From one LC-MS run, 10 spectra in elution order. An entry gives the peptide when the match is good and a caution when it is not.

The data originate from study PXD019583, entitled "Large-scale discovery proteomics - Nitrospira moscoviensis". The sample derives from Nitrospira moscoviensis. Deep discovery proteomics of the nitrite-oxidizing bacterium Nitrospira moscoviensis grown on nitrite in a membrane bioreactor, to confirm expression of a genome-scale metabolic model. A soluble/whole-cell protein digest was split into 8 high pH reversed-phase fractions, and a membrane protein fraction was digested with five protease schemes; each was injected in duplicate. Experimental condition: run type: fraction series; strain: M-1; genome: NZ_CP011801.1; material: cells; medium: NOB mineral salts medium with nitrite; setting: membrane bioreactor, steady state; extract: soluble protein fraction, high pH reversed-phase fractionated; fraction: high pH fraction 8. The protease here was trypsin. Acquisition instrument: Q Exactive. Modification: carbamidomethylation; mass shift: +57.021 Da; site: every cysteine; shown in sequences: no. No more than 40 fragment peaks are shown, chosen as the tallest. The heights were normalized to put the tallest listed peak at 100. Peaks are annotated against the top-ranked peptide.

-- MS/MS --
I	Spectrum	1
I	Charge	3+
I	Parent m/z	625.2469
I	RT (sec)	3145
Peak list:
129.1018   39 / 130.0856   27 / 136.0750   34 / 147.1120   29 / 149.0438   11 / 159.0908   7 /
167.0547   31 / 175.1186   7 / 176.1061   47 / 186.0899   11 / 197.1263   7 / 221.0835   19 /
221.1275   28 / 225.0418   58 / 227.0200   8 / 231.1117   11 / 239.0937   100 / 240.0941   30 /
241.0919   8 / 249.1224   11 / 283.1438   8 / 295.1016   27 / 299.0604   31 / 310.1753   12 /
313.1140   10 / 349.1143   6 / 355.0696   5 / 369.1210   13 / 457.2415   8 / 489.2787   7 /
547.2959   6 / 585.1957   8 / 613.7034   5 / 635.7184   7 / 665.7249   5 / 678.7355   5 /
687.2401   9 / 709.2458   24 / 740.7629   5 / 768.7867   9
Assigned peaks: {"y1 +K": 147.1120, "y2 +Y": 310.1753, "y3 +F": 457.2415, "b2 +FT": 249.1224, "b6++": 349.1143, "b12++": 709.2458, "y1-H2O": 129.1018, "y1-NH3": 130.0856, "b2-H2O": 231.1117, "a2": 221.1275, "imm Y": 136.0750}
Proposed sequence: FTTGHDFTDNQDFYK + a calcium ion in place of two protons (+37.947 Da) (site open)
Posterior probability: 40%
Alternatives: none

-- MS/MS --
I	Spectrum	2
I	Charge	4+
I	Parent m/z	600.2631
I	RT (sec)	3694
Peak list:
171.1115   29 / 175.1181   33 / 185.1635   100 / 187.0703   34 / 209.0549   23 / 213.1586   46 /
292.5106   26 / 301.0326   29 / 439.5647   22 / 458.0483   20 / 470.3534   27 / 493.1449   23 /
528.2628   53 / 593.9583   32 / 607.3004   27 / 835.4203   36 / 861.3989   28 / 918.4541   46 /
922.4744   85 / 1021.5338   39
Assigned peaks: {"y1 +R": 175.1181, "y7": 918.4541, "y8++ +H": 528.2628, "y10++ +AS": 607.3004, "b2 +LV": 213.1586, "a2": 185.1635}
Proposed sequence: LVSCSEDDMFASHGHSIWYR at M+1
Posterior probability: 90%
Alternatives: none
Modified residues: only the fixed ones
Elemental formula: C104H149N29O33S2
Calculated mass: 2396.0314 Da
Bonds covered: 5 of 19
Protein: Spore protein YkvP/CgeB glycosyl transferase-like domain-containing protein (NITMOv2_3504, A0A0K2GG22)
Taxon: Nitrospira moscoviensis
Stretches of unproven order: L1-V2, S3-F10, A11-S12, G14-Y19

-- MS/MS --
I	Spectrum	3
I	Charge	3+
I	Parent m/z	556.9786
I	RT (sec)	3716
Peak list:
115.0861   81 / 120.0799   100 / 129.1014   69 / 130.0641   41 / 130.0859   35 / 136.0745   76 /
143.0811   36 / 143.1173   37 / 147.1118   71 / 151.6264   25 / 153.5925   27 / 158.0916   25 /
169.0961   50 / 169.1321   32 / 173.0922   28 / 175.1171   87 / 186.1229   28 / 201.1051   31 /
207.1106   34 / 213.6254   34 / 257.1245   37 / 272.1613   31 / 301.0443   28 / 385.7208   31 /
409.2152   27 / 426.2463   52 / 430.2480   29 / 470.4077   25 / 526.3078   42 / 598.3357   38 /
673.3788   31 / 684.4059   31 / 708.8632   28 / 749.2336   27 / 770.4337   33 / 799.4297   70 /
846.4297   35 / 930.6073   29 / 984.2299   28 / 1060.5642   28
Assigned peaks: {"y1 +R": 175.1171, "y4 +HLT": 526.3078, "y5 +F": 673.3788, "y6 +P": 770.4337, "y6++": 385.7208, "b6": 684.4059, "b7 +D": 799.4297, "y1-NH3": 158.0916, "y3-H2O++": 186.1229, "y7-H2O++": 426.2463, "imm F": 120.0799}
Proposed sequence: DRVVLTDVPFHLTR at M+1
Posterior probability: 90%
Alternatives: none
Modified residues: none
Elemental formula: C75H122N22O21
Calculated mass: 1666.9155 Da
Bonds covered: 6 of 13
Protein: Putative amino acid permease YdaO (ydaO, A0A0K2GGT7)
Taxon: Nitrospira moscoviensis
Stretches of unproven order: D1-T6, H11-T13

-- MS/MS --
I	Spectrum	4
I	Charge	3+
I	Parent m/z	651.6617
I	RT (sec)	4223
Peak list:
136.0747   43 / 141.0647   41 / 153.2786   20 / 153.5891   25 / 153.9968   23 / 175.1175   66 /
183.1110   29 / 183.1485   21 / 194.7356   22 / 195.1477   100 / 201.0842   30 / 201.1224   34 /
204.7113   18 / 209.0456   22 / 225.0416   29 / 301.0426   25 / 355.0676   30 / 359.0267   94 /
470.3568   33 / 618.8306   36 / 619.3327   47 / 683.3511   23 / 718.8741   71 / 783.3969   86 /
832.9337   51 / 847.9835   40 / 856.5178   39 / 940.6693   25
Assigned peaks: {"y1 +R": 175.1175, "y11++": 618.8306, "y12++ +E": 683.3511, "y13++ +A": 718.8741, "y14++ +E": 783.3969, "y15++ +V": 832.9337, "b2-H2O": 141.0647, "imm Y": 136.0747, "y11++ M+1": 619.3327}
Proposed sequence: ASEVEAEGERVLSYASVR at M+1
Posterior probability: 90%
Alternatives: none
Modified residues: none
Elemental formula: C82H134N24O31
Calculated mass: 1950.9647 Da
Bonds covered: 6 of 17
Protein: HEAT repeat domain-containing protein (NITMOv2_4500, A0A0K2GJ22)
Taxon: Nitrospira moscoviensis
Stretches of unproven order: A1-E3, G8-V17

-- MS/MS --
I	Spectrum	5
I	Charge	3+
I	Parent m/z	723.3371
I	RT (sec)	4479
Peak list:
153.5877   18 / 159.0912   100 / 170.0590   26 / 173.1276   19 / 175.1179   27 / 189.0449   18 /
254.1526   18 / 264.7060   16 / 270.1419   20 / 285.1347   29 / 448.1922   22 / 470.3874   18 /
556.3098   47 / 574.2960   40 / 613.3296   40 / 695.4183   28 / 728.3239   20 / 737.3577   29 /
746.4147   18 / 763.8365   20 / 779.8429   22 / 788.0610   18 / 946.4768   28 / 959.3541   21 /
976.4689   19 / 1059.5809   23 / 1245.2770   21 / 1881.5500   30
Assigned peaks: {"y1 +R": 175.1179, "y6": 574.2960, "y7 +Y": 737.3577, "b2 +FH": 285.1347, "b3 +Y": 448.1922}
Proposed sequence: FHYFLGDGYTVEYPTGSGR at M+2
Posterior probability: 90%
Alternatives: none
Modified residues: none
Elemental formula: C101H136N24O30
Calculated mass: 2164.9854 Da
Bonds covered: 5 of 18
Protein: Mannosylglycerate hydrolase MGH1-like glycoside hydrolase domain-containing protein (NITMOv2_0996, A0A0K2G902)
Taxon: Nitrospira moscoviensis
Stretches of unproven order: F1-H2, F4-E12, P14-G18

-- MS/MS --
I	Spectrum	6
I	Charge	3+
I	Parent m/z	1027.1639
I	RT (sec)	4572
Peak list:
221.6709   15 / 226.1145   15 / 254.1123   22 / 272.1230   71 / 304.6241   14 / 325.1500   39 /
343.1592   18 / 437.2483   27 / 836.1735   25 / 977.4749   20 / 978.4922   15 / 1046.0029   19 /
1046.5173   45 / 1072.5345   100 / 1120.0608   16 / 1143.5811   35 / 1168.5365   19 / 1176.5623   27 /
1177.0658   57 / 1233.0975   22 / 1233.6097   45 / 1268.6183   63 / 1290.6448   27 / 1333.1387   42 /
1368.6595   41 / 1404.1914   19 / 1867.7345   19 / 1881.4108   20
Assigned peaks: {"y3 +YVR": 437.2483, "y8": 1072.5345, "y9 +A": 1143.5811, "y10 +F": 1290.6448, "y16++": 977.4749, "y17++ +H": 1046.0029, "y19++ +NF": 1176.5623, "y20++ +L": 1233.0975, "y21++ +A": 1268.6183, "y22++ +E": 1333.1387, "y23++ +A": 1368.6595, "y24++ +A": 1404.1914, "b3 +EAA": 272.1230, "b4 +A": 343.1592, "b3-H2O": 254.1123, "b4-H2O": 325.1500, "y19++ M+1": 1177.0658, "y20++ M+1": 1233.6097}
Proposed sequence: EAAAAEALNFHRPGSEHFAPYFVEYVR at M+1
Posterior probability: 90%
Alternatives: none
Modified residues: none
Elemental formula: C142H200N38O40
Calculated mass: 3077.4784 Da
Bonds covered: 12 of 26
Protein: Penicillin-binding protein 1A (mrcA, A0A0K2GID9)
Taxon: Nitrospira moscoviensis
Stretches of unproven order: E1-A3, N9-F10, R12-H17, P20-E24, Y25-R27

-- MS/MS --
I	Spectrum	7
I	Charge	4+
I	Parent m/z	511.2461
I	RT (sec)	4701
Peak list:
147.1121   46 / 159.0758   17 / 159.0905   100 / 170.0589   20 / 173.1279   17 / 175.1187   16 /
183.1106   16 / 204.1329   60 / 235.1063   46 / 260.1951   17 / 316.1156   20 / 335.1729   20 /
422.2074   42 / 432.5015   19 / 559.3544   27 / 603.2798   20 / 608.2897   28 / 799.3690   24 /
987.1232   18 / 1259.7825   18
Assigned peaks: {"y1 +K": 147.1121, "y2 +G": 204.1329, "y3 +M": 335.1729, "y4 +S": 422.2074, "y5 +W": 608.2897, "internal AY": 235.1063, "imm W": 159.0905}
Proposed sequence: EAYKHFDNLAMLWSMGK at M+1
Posterior probability: 85%
Alternatives: none
Modified residues: none
Elemental formula: C93H137N23O25S2
Calculated mass: 2039.9597 Da
Bonds covered: 5 of 16
Protein: Sulfate adenylyltransferase subunit 2 (cysD, A0A0K2G762)
Taxon: Nitrospira moscoviensis
Stretches of unproven order: E1-L12

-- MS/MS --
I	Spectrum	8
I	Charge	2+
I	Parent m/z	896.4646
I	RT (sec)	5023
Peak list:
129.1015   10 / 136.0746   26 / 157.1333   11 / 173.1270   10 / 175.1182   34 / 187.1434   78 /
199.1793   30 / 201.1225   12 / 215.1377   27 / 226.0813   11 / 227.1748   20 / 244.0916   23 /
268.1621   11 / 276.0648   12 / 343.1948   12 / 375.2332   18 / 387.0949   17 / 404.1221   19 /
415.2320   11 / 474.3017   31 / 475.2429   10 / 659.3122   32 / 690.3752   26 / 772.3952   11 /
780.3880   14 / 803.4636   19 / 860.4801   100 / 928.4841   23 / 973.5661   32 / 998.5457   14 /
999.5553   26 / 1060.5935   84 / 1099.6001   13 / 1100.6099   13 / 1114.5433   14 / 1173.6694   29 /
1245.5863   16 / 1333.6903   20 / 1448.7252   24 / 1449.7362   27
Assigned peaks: {"y1 +R": 175.1182, "y3 +TV": 375.2332, "y4 +V": 474.3017, "y6 +TD": 690.3752, "y7 +L": 803.4636, "y8 +G": 860.4801, "y9 +L": 973.5661, "y10 +S": 1060.5935, "y11 +L": 1173.6694, "y13 +DC": 1448.7252, "b2 +TI": 215.1377, "b3 +Q": 343.1948, "y14-NH3++": 780.3880, "a2": 187.1434, "internal LS-CO": 173.1270, "internal LS": 201.1225, "internal QD": 244.0916, "internal DC": 276.0648, "internal QDC": 404.1221, "y13 M+1": 1449.7362}
Proposed sequence: TIQDCLSLGLTDVTVR at M+1
Posterior probability: 99%
Alternatives: none
Modified residues: only the fixed ones
Elemental formula: C75H131N21O27S
Calculated mass: 1789.9244 Da
Bonds covered: 11 of 15
Protein: Bifunctional uridylyltransferase/uridylyl-removing enzyme (glnD, A0A0K2GAR8)
Taxon: Nitrospira moscoviensis
Stretches of unproven order: T1-I2, D4-C5, T11-D12, T14-V15

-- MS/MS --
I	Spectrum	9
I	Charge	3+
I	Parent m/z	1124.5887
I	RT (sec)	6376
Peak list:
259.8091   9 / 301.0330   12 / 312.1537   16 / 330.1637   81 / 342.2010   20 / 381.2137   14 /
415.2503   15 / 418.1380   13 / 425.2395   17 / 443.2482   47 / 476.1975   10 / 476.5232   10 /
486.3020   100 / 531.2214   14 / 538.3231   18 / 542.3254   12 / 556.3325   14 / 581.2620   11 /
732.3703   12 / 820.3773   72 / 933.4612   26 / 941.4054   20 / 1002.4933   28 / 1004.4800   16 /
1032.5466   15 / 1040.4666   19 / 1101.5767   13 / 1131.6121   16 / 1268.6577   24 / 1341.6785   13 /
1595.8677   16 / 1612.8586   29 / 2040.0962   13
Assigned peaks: {"y5": 581.2620, "y8 +PAA": 820.3773, "y9 +L": 933.4612, "y10 +V": 1032.5466, "y11 +V": 1131.6121, "y12 +H": 1268.6577, "b3 +TLD": 330.1637, "b4 +L": 443.2482, "b5 +L": 556.3325, "b30++": 1612.8586, "b3-H2O": 312.1537, "b4-H2O": 425.2395, "b5-H2O": 538.3231, "a4": 415.2503, "internal LDL": 342.2010, "internal CQE": 418.1380, "internal CQEL": 531.2214}
Proposed sequence: TLDLLVCQELFLTETAALAHVVLPAASSMEK at M+1
Posterior probability: 90%
Alternatives: none
Modified residues: only the fixed ones
Elemental formula: C150H248N36O47S2
Calculated mass: 3369.7564 Da
Bonds covered: 10 of 30
Protein: NADH-quinone oxidoreductase (nuoG, A0A0K2G7Z6)
Taxon: Nitrospira moscoviensis
Stretches of unproven order: T1-D3, V6-A19, P24-A26, S27-E30

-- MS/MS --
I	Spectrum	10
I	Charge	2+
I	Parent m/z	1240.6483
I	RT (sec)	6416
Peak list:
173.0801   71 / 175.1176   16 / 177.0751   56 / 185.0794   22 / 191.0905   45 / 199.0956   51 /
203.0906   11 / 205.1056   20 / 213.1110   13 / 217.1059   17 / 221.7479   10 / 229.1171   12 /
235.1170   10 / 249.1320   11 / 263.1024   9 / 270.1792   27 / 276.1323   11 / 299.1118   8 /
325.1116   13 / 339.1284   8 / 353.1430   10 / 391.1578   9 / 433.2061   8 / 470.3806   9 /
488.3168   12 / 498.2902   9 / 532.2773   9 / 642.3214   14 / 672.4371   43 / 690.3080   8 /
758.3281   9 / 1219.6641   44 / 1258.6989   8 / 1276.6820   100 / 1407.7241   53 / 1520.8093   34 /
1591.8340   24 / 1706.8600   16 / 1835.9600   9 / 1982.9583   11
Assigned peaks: {"y1 +R": 175.1176, "y4 +SLL": 488.3168, "y6 +LA": 672.4371, "y11": 1219.6641, "y12 +G": 1276.6820, "y13 +M": 1407.7241, "y14 +L": 1520.8093, "y15 +A": 1591.8340, "y16 +D": 1706.8600, "b3 +LGV": 270.1792, "b5 +ID": 498.2902, "internal ID": 229.1171, "internal DF": 263.1024, "internal FQ": 276.1323, "internal DFQ": 391.1578, "internal PATY": 433.2061}
Proposed sequence: LGVIDFQDALMGPATYDLASLLR at M+1
Posterior probability: 98%
Alternatives: none
Modified residues: none
Elemental formula: C112H179N27O34S
Calculated mass: 2478.2828 Da
Bonds covered: 11 of 22
Protein: Putative Phosphotransferase (NITMOv2_3741, A0A0K2GHM3)
Taxon: Nitrospira moscoviensis
Stretches of unproven order: L1-V3, I4-D5, F6-Q7, P13-D17, L18-A19, S20-L22